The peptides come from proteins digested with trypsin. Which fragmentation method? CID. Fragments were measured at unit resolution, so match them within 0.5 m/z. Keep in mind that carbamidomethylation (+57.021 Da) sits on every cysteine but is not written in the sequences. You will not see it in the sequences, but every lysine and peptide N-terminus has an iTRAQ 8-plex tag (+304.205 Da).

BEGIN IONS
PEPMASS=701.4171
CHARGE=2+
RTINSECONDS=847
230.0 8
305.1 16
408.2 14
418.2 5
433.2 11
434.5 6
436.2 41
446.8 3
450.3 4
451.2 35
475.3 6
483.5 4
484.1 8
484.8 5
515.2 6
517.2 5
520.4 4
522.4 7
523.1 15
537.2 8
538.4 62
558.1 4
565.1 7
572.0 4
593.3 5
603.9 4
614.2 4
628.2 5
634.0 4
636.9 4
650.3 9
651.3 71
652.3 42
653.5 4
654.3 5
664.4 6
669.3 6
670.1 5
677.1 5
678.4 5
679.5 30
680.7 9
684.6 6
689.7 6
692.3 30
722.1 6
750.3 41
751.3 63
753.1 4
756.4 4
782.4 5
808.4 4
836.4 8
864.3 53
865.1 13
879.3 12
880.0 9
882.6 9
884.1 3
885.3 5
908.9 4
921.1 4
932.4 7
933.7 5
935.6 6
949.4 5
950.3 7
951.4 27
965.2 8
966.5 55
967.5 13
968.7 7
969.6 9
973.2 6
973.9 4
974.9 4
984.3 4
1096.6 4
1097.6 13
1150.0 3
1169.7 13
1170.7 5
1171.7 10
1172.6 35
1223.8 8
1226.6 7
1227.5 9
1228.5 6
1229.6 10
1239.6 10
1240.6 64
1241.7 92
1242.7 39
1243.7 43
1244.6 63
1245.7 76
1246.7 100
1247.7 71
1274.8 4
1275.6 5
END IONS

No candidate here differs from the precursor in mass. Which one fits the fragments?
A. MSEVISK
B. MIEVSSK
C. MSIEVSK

A
The number of matched b and y ions is 13 for A, 8 for B and 10 for C.

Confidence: almost certain
Marked peaks: 651.3 [y3] | 751.3 [b4] | 538.4 [y2] | 966.5 [y6] | 864.3 [b5] | 750.3 [y4] | 436.2 [b1] | 451.2 [y1] | 692.3 [precursor-H2O 2+] | 951.4 [b6] | 523.1 [b2] | 408.2 [a1] | 967.5 [y6 isotope] | 879.3 [y5] | 433.2 [y1-H2O] | 484.1 [y6 2+] | 836.4 [a5] | 949.4 [y6-NH3]